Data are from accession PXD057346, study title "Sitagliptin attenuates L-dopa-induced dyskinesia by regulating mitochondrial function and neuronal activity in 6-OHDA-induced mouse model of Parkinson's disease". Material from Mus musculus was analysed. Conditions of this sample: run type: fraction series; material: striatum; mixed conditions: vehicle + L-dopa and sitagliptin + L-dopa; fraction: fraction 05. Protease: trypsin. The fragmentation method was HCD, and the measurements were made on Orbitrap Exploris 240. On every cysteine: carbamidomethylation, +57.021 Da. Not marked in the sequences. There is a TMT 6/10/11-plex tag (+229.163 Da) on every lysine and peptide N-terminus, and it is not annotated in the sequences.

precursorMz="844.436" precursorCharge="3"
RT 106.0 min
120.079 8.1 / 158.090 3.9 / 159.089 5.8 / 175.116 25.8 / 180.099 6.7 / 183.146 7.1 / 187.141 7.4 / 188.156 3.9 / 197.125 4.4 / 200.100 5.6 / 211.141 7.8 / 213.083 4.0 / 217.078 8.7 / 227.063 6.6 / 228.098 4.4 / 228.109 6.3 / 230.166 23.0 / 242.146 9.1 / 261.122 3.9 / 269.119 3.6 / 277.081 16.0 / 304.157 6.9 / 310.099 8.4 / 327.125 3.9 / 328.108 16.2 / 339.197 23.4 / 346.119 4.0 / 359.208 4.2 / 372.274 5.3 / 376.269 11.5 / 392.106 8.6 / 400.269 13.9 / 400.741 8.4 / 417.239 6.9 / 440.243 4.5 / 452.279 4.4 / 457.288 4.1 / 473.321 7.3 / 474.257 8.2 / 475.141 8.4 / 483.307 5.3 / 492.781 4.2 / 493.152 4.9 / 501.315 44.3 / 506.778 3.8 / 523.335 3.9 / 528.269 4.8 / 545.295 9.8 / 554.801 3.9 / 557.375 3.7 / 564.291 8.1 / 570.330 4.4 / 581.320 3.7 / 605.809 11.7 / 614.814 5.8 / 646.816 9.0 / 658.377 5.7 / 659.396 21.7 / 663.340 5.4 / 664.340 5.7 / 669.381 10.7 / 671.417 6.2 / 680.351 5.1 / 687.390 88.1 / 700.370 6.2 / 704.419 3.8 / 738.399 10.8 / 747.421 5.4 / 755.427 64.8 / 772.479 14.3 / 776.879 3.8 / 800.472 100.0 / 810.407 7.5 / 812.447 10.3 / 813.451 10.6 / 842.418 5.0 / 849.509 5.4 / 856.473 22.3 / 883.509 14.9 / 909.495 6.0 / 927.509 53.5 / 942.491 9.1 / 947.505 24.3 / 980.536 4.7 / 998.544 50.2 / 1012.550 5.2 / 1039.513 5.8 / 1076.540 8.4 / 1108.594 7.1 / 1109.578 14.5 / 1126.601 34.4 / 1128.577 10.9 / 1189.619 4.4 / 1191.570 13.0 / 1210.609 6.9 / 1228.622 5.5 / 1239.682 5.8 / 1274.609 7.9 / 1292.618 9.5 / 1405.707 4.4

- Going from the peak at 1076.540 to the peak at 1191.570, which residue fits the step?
  The peaks are 115.030 apart, matching aspartate (D) with residue mass 115.027.

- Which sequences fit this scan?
  GLTWLM[Oxidation]EDTLQAATPLQIER (0.99)

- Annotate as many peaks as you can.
  175.116 y1+, 304.157 y2+, 417.239 y3+, 545.295 y4+, 658.377 y5+, 755.427 y6+, 856.473 y7+, 927.509 y8+, 998.544 y9+, 1126.601 y10+, 1239.682 y11+, 400.269 b2+, 501.315 b3+, 687.390 b4+, 800.472 b5+, 947.505 b6+, 1076.540 b7+, 1191.570 b8+, 1292.618 b9+, 1405.707 b10+, 158.090 y1-NH3+, 528.269 y4-NH3+, 738.399 y6-NH3+, 909.495 y8-H2O+, 980.536 y9-H2O+, 1108.594 y10-H2O+, 1109.578 y10-NH3+, 554.801 y10-H2O++, 483.307 b3-H2O+, 669.381 b4-H2O+, 883.509 b6-CH4SO+, 1012.550 b7-CH4SO+, 1228.622 b9-CH4SO+, 1274.609 b9-H2O+, 372.274 a2+, 473.321 a3+, 659.396 a4+, 772.479 a5+, 183.146 int PL-CO, 200.100 int QA, 211.141 int PL, 217.078 int DT, 242.146 int LQ, 261.122 int LM[Oxidation], 277.081 int M[Oxidation]E, 328.108 int EDT-H2O, 339.197 int PLQ, 346.119 int EDT, 392.106 int M[Oxidation]ED, 440.243 int TPLQ, 452.279 int PLQI, 493.152 int M[Oxidation]EDT, 581.320 int PLQIE, 159.089 imm W, 230.166 whole tag

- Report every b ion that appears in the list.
  b2, b3, b4, b5, b6, b7, b8, b9 and b10.

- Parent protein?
  1-phosphatidylinositol 4,5-bisphosphate phosphodiesterase gamma-1 (Plcg1, Q62077), residues 136 to 155.